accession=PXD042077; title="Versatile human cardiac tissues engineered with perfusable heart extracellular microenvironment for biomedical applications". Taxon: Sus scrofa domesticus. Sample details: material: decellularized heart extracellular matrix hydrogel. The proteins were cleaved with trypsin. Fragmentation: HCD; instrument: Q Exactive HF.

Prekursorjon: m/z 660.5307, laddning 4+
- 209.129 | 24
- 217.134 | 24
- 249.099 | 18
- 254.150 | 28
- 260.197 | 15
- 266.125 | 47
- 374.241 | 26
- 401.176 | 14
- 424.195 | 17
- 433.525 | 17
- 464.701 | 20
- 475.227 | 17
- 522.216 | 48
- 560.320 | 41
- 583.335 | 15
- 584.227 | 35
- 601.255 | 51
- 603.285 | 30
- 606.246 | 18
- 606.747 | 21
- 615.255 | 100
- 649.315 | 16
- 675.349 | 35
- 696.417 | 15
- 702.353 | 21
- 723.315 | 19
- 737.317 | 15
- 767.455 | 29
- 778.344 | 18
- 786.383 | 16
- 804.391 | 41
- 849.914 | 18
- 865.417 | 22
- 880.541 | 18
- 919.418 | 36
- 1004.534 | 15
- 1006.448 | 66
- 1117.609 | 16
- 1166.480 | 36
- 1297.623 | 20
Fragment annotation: 260.197: y2 +IK, 374.241: y3 +N, 560.320: y4 +W, 675.349: y5 +D, 804.391: y6 +E, 919.418: y7 +D, 1006.448: y8 +S, 1166.480: y9 +C[+57.0215], 266.125: b2 +HQ, 424.195: b4 +SA, 584.227: b5 +C[+57.0215], 464.701: b8²⁺ +KES, 522.216: b9²⁺ +D, 615.255: b10²⁺ +W, 737.317: b12²⁺ +PF, 786.383: y6-H2O, 249.099: b2-NH3, 606.246: b10-H2O²⁺, 606.747: b10-NH3²⁺
Likeliest peptide: HQSAC[+57.0215]KESDWPFC[+57.0215]SDEDWNIK - 99%
Mods: carbamidomethylation on C5 and carbamidomethylation on C13
Molecular formula: C113H159N31O39S2
Matched intensity: 59%
Cleavages seen: 14 of 20